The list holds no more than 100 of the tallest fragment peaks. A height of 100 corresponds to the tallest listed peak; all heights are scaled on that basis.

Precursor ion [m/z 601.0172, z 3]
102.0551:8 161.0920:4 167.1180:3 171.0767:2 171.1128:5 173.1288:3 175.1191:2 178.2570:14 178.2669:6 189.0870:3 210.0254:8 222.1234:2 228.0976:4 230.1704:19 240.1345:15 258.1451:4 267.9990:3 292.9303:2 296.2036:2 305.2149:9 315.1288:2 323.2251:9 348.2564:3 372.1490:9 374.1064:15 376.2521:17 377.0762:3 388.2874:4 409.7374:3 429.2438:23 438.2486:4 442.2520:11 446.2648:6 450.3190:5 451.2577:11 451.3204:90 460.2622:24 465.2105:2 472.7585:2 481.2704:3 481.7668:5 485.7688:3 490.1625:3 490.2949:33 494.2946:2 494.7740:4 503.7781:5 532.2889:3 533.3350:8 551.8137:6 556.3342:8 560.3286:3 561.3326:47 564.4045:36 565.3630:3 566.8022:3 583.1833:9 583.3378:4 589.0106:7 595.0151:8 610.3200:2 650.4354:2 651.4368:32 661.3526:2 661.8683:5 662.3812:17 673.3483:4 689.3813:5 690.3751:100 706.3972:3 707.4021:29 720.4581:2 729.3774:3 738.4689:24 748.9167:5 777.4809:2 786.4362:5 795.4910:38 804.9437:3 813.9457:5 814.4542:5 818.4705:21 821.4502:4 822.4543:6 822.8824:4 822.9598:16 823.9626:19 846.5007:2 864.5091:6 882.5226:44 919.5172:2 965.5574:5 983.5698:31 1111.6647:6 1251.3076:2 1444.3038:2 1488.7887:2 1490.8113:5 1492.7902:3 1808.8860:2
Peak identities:
immonium E	102.06
tag ion	305.21
internal NAE	315.13
b5(2+)	409.74
b6-18(2+)	451.26
y1	451.32
b6(2+)	460.26
b7-18(2+)	494.77
b7(2+)	503.78
b8(2+)	532.29
y2	564.40
b9-18(2+)	566.80
precursor-18(3+)	595.02
b10-18(2+)	610.32
y3	651.44
y4-18	720.46
y4	738.47
y5-18	777.48
y5	795.49
b5	818.47
y6-18	864.51
y6	882.52
b6	919.52
y7-18	965.56
y7	983.57
Top hit: ANAEK[TMTpro]TSGSSIK[TMTpro]
ID confidence: 98%
Mods: a TMTpro tag on K5 and a TMTpro tag on K12
Formula: C64[13C]14H135N17[15N]4O26
Theoretical neutral mass: 1800.0238 Da
Precursor error: +3.3 ppm
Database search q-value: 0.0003
Protein: ATP synthase F(1) complex subunit epsilon, mitochondrial (Atp5f1e, P56382)
Species: Mus musculus

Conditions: organism=Mus musculus. Cleavage enzyme: trypsin. Acquisition: HCD on Orbitrap Fusion Lumos.